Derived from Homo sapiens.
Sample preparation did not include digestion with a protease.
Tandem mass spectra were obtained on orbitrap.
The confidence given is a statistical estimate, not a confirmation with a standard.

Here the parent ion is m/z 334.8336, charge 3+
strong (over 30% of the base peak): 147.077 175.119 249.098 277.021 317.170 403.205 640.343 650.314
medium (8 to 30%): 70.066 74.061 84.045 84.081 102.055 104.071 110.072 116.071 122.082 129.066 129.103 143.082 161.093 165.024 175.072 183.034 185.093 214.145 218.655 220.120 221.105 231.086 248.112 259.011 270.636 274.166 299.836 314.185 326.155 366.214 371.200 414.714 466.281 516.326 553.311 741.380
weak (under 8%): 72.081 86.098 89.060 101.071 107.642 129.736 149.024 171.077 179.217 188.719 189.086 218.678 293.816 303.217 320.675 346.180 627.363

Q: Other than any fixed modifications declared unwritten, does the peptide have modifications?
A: No modification to report.

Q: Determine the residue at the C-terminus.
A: Arginine (R).

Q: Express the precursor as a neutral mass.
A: The m/z less the proton mass (1.00728), all multiplied by 3, is 1001.479 Da.

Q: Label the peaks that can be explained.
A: 175.119 [y1 +R], 303.217 [y2 +K], 466.281 [y3 +Y], 553.311 [y4 +S], 640.343 [y5 +S], 320.675 [y5^2+], 371.200 [y6^2+ +T], 414.714 [y7^2+ +S], 175.072 [b2 +SS], 147.077 [a2], 74.061 [imm(T)], 84.081 [imm(K-NH3)]

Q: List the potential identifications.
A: SSSTSSYKR (confidence 99%)

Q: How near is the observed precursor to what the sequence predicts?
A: Error in ppm: +1.2 (calculated m/z 334.8332).

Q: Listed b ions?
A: b2.

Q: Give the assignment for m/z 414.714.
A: Identity of m/z 414.714: y7^2+ - the last 7 residues (STSSYKR), charge 2+.

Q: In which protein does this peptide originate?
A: Leucine-rich repeat-containing protein 41 (LRRC41, Q15345), residues 368 to 376.